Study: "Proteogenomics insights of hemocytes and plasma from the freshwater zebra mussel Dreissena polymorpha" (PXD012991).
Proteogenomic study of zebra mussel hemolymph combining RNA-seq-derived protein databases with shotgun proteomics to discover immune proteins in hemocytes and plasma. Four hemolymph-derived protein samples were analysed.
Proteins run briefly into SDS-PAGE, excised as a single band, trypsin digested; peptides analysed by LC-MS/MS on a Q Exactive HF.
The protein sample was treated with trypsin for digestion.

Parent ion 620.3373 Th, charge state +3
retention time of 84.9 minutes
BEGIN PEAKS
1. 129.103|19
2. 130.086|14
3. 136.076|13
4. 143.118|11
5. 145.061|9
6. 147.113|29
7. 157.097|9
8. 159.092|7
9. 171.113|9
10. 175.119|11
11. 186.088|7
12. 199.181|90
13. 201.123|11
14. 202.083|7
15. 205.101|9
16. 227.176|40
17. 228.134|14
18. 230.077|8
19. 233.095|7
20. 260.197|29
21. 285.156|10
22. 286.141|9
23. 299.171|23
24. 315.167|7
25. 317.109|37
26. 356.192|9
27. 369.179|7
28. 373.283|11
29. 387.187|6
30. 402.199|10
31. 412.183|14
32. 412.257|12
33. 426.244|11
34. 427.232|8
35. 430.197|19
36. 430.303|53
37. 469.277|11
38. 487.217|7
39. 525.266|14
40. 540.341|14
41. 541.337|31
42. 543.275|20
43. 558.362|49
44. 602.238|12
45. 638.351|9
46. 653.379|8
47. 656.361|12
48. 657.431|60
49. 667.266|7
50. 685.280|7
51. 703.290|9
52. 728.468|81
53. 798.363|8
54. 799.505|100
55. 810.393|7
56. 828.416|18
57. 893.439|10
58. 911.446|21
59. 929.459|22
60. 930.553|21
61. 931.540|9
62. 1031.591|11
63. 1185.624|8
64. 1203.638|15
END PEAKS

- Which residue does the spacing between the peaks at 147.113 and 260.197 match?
  The match is leucine or isoleucine (L/I): gap 113.084, residue mass 113.084.

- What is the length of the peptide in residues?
  Number of residues: 19.

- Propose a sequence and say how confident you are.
  LLSGGDLGDTMAAVQGLLK
ID confidence: 0.99
Could also be: -

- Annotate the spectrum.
  147.113 [y(1)] | 260.197 [y(2)] | 373.283 [y(3)] | 430.303 [y(4)] | 558.362 [y(5)] | 657.431 [y(6)] | 728.468 [y(7)] | 799.505 [y(8)] | 930.553 [y(9)] | 1031.591 [y(10)] | 1203.638 [y(12)] | 227.176 [b(2)] | 543.275 [b(6)] | 656.361 [b(7)] | 828.416 [b(9)] | 929.459 [b(10)] | 129.103 [y(1)-H2O] | 130.086 [y(1)-NH3] | 541.337 [y(5)-NH3] | 1185.624 [y(12)-H2O] | 525.266 [b(6)-H2O] | 638.351 [b(7)-H2O] | 810.393 [b(9)-H2O] | 911.446 [b(10)-H2O] | 199.181 [a(2)] | 143.118 [int(LG-CO)] | 145.061 [int(SG)] | 171.113 [int(LG)] | 186.088 [int(QG)] | 201.123 [int(LS)] | 202.083 [int(SGG)] | 205.101 [int(TM-CO)] | 228.134 [int(VQ)] | 230.077 [int(GGD)] | 233.095 [int(TM)] | 285.156 [int(VQG)] | 286.141 [int(GDL)] | 299.171 [int(AVQ)] | 315.167 [int(LSGG)] | 317.109 [int(SGGD)] | 356.192 [int(AVQG)] | 387.187 [int(LGDT)] | 412.257 [int(QGLL)]